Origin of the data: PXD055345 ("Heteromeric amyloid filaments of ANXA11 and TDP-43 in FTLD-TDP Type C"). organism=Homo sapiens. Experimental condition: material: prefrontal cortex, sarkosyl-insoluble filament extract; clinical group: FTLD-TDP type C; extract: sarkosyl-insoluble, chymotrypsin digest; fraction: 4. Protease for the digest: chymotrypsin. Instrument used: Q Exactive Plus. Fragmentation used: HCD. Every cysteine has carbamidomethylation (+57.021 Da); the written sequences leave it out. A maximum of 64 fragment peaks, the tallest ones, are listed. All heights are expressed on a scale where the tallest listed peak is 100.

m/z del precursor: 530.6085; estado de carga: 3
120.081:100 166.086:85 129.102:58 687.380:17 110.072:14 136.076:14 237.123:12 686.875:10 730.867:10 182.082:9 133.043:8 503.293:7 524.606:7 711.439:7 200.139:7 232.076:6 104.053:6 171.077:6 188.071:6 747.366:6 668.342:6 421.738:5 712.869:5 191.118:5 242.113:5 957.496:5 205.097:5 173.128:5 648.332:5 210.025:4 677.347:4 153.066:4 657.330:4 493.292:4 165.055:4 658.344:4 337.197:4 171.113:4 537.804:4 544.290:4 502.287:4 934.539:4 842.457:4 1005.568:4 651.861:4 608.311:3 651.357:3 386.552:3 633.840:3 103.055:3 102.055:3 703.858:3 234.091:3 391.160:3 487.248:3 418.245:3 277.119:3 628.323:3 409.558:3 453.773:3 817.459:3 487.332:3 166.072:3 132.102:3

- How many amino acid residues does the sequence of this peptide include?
  Peptide length = 15 residues.

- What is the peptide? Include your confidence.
  KAHGVDKVVACTSAF, probability 99%

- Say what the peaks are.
  H immonium: 110.072
F immonium: 120.081
C(cam) immonium: 133.043
y_1: 166.086
int. VA: 171.113
b_2: 200.139
int. AC: 232.076
y_2: 237.123
b_3: 337.197
b_8²⁺: 418.245
b_5: 493.292
b_10²⁺: 503.293
parent-H2O³⁺: 524.606
b_6: 608.311
b_12²⁺: 633.840
b_13-H2O²⁺: 668.342
b_13²⁺: 677.347
b_14-H2O²⁺: 703.858
b_14²⁺: 712.869
b_8-H2O: 817.459
b_9: 934.539
b_10: 1005.568

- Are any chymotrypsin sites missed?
  No.

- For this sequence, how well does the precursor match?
  The theoretical value, m/z 530.6083, yields a relative error of +0.3 ppm.